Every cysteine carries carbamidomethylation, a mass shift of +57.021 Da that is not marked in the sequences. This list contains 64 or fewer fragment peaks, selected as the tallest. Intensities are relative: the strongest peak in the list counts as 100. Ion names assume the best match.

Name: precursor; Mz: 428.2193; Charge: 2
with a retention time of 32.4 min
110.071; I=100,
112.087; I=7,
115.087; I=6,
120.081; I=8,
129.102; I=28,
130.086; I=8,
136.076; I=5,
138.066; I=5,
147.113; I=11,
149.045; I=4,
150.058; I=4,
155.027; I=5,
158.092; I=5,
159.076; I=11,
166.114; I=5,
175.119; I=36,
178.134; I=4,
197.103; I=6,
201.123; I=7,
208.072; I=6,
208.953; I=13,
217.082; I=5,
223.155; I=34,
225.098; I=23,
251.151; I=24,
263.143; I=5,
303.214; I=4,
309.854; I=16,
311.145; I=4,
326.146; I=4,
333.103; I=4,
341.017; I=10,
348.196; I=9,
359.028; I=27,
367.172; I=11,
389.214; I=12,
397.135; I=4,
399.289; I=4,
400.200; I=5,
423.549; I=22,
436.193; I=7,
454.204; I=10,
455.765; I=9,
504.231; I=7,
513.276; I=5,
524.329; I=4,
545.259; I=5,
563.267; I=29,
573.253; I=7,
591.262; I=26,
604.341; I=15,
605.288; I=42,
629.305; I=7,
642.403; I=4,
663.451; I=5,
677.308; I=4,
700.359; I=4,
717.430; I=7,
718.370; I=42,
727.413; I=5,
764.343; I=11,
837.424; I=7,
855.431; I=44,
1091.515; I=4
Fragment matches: 175.119 is y1 +R, 389.214 is y3 +VD, 605.288 is y5 +TD, 718.370 is y6 +L, 251.151 is b2 +HL, 158.092 is y1-NH3, 700.359 is y6-H2O, 223.155 is a2, 855.431 is prec, 110.071 is H immonium, 112.087 is R-NH3 immonium
Candidate: HLTDVDR
Estimated confidence: 99%
Mods: none
Calculated mass: 854.4246 Da
Precursor error: -0.7 ppm
Matched intensity: 43%
Backbone bonds with an ion: 4 of 6
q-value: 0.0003
Order not shown by the fragments: T3-D4, V5-D6

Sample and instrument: Digest: trypsin. Instrument = Orbitrap Exploris 480.